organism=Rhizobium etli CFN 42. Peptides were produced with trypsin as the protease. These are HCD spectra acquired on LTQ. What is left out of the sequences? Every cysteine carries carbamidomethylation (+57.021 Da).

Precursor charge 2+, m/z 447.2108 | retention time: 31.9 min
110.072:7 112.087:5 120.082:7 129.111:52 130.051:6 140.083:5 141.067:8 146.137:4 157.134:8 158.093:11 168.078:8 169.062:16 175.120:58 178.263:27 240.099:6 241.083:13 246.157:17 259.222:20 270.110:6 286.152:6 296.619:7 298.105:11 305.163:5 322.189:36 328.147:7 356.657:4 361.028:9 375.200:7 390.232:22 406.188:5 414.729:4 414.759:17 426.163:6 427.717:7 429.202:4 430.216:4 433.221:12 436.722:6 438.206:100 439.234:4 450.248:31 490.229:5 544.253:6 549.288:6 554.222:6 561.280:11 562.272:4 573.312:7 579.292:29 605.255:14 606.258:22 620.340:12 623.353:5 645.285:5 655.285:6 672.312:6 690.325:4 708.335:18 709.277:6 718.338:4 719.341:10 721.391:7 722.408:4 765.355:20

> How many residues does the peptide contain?
Length: 7 residues.

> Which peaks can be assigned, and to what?
112.087 (immonium R-17); 120.082 (immonium F); 158.093 (a2); 168.078 (b2-18); 169.062 (b2-17); 175.120 (y1); 298.105 (b3-17); 305.163 (y2-17); 322.189 (y2); 426.163 (b4-18); 433.221 (y3-17); 438.206 (p-18^2); 450.248 (y3); 554.222 (b5-18); 561.280 (y4-18); 579.292 (y4); 690.325 (y5-18); 708.335 (y5); 765.355 (y6)

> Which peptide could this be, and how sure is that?
QGEEQFR
Confidence: confident

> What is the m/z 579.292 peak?
The ion y4 gives the peak at m/z 579.292; it corresponds to the last 4 residues (EQFR), charge 1+.

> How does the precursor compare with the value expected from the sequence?
The calculated m/z is 447.2092, so the error is +3.5 ppm.